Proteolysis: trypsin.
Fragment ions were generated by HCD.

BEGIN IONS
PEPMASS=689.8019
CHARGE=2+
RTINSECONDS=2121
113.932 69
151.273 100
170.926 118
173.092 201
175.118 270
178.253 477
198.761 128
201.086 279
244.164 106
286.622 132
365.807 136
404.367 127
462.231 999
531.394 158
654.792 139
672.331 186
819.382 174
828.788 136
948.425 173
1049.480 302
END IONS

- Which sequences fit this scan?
  AEETEEEEKER (prob. 99%)

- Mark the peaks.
  y1 +R = 175.118, y6 = 819.382, y7 +E = 948.425, y8 +T = 1049.480, b2 +AE = 201.086, y5-18 = 672.331, a2 = 173.092

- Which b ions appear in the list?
  b2.

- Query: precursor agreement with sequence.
  Using the theoretical m/z of 689.8021, one obtains an error of -0.2 ppm.

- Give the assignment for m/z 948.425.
  You are looking at y7 at m/z 948.425, which corresponds to the last 7 residues (EEEEKER), charge 1+.

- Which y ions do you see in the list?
  y1, y6, y7 and y8.